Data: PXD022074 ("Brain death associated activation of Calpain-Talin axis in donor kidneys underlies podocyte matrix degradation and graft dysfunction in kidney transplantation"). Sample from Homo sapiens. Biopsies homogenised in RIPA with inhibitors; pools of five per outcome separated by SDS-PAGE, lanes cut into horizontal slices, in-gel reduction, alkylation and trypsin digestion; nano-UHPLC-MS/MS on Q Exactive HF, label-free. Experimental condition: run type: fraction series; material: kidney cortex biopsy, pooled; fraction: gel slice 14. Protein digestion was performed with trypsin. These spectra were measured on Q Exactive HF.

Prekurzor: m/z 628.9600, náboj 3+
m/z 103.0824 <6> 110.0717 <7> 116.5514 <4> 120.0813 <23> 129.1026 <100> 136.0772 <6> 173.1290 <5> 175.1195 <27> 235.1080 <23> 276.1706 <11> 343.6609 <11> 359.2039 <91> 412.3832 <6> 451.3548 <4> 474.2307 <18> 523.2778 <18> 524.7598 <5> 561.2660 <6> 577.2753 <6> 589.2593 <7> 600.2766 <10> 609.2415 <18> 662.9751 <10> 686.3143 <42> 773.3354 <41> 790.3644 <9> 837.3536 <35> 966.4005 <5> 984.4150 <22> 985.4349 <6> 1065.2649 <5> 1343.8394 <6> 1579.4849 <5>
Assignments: {"imm. F": 120.0813, "imm. Y": 136.0772, "y1": 175.1195, "internal FK": 276.1706, "y6^2": 343.6609, "y3": 359.2039, "y4": 474.2307, "y9^2": 524.7598, "y5": 589.2593, "b10^2": 600.2766, "b5": 609.2415, "y6": 686.3143, "y7": 773.3354, "b7": 837.3536, "b8": 984.4150}
Suggested sequence: SGK(+58.01)YDLDFKSPDDPSR [medium]